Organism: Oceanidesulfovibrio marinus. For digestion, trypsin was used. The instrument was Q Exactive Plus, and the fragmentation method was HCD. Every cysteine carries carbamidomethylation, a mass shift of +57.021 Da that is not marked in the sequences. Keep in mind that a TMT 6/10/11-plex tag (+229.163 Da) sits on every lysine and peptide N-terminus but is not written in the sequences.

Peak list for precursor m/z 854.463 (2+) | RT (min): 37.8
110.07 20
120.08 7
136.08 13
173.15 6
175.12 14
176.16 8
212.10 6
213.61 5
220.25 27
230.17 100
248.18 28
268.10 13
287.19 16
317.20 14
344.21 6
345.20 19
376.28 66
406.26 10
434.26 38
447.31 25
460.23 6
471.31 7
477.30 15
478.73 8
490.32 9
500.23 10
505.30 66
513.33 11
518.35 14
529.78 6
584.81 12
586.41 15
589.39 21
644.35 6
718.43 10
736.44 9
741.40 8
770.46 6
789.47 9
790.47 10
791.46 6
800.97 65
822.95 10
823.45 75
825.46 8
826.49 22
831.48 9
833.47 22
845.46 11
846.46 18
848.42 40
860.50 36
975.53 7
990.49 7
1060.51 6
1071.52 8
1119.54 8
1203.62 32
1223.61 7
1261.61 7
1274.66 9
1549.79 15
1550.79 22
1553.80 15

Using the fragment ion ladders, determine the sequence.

Precursor at m/z 854.463 and 2+, hence neutral mass 1706.911 Da.

The y ions, taken from the C-terminus, build up from water plus a proton (19.018):
y1 376.28: +357.26 = K(+229.16)
y2 447.31: +71.03 = A
y3 518.35: +71.04 = A
y4 589.39: +71.04 = A
y5 718.43: +129.04 = E
y6 789.47: +71.04 = A
y7 860.50: +71.03 = A
y8 975.53: +115.03 = D
y10 1203.62: +228.09 = possibly M + P, or N + N
y11 1274.66: +71.04 = A
From the end of the y ladder to the whole peptide (MH+): 433.26 = possibly F + G, after taking off the terminal +229.16

b ions, from the N-terminus, starting at a proton (1.007):
b1 287.19: +286.18 = G with the terminal +229.16
b2 434.26: +147.07 = F
b3 505.30: +71.04 = A
b 848.42: +343.12 = an unread stretch
b 990.49: +142.07 = a mass that would fit A + A
b 1119.54: +129.05 = E
b 1261.61: +142.07 = a mass that would fit A + A
Remainder from the last b ion to MH+ minus water: 428.30 = possibly A + K(+229.16)

Sequence with mass gaps: GFA(228.09 Da)DAAEAAAK.

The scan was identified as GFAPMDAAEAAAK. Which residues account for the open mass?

228.09: PM, 228.093 by calculation
Peptide mass: 1706.907 Da (calculated).

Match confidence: secure
Assigned peaks: 120.08 -> imm(F); 230.17 -> tag ion; 287.19 -> b1; 376.28 -> y1; 406.26 -> a2; 434.26 -> b2; 447.31 -> y2; 477.30 -> a3; 505.30 -> b3; 518.35 -> y3; 589.39 -> y4; 718.43 -> y5; 789.47 -> y6; 845.46 -> parent-H2O++; 848.42 -> b6; 860.50 -> y7; 975.53 -> y8; 990.49 -> b8; 1119.54 -> b9; 1203.62 -> y10; 1261.61 -> b11; 1274.66 -> y11